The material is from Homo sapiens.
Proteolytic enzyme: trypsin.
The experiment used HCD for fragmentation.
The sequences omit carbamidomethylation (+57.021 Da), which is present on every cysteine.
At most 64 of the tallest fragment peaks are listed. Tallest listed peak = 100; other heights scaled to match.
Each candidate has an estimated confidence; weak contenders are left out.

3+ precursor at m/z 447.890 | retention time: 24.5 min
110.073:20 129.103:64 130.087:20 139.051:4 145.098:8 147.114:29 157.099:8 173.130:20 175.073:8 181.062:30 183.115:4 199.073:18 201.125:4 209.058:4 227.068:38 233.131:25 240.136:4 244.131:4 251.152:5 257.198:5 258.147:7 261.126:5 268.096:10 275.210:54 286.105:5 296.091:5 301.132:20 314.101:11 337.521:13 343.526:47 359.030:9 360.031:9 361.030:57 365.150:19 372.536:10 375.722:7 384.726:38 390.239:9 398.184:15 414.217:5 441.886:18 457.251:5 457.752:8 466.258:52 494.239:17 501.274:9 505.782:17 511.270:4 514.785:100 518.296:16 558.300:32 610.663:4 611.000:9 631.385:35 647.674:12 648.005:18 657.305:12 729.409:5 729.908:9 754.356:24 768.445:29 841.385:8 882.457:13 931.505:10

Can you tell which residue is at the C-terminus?
Lysine [K].

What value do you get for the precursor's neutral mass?
The neutral mass is 1340.648 Da, from (m/z − 1.00728) × 3.

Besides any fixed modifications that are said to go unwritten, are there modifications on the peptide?
Yes, as follows: cyclisation to pyroglutamate on the N-terminus.

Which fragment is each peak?
y1 147.114; y2 275.210; y3 390.239; y4 518.296; y5 631.385; y6 768.445; y6^2 384.726; y7 931.505; y7^2 466.258; y8^2 514.785; y8^3 343.526; y9^2 558.300; y9^3 372.536; b2 227.068; b3 314.101; y1-H2O 129.103; y1-NH3 130.087; y2-H2O 257.198; y4-NH3 501.274; y6-H2O^2 375.722; y7-H2O^2 457.251; y8-H2O^2 505.782; b2-H2O 209.058; b3-H2O 296.091; a2 199.073; a3 286.105; precursor-H2O^3 441.886; PY-CO internal 233.131; DK internal 244.131; HL internal 251.152; PY internal 261.126; YH internal 301.132; PYH internal 398.184; YHL internal 414.217; HLQD internal 494.239; PYHL internal 511.270; PYHLQD internal 754.356; H immonium 110.073

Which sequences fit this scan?
(-17.03)-QDSPYHLQDKK
P(correct): 0.99